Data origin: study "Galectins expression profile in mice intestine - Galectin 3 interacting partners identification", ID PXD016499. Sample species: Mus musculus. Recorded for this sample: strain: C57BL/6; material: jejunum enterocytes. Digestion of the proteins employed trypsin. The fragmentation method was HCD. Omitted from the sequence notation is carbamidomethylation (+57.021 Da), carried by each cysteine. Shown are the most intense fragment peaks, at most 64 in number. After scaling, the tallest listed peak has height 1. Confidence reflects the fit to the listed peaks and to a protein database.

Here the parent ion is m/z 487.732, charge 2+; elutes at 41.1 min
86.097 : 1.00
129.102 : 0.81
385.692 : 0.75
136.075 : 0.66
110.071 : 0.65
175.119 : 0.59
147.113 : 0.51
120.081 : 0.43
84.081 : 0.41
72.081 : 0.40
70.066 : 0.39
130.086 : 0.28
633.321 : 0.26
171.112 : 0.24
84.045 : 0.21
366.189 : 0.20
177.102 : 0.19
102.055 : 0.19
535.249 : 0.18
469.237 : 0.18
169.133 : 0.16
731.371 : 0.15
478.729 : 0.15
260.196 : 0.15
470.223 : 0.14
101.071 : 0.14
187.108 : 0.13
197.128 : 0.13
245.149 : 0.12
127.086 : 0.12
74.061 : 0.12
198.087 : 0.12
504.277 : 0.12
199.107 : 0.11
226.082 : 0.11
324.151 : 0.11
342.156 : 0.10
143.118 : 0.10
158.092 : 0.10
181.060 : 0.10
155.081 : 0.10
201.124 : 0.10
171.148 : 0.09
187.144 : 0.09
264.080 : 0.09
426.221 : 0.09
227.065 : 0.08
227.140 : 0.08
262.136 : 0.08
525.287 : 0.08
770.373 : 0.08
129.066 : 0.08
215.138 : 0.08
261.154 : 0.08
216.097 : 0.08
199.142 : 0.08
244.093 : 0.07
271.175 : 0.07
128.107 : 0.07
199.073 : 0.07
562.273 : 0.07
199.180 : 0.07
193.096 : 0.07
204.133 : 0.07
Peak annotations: y1 147.11, y2 262.14, y4 535.25, y6 731.37, y6^2+ 366.19, b2 244.09, y1-H2O 129.10, y1-NH3 130.09, b2-H2O 226.08, b2-NH3 227.07, a1 101.07, a2 216.10, precursor-H2O^2+ 478.73, Imm-P 70.07, Imm-V 72.08, Imm-Q-NH3 84.05, Imm-K-NH3 84.08
Likeliest peptide: QDPVSWDK
Match confidence: probable
Modifications: none | Calculated mass: 973.4505 Da | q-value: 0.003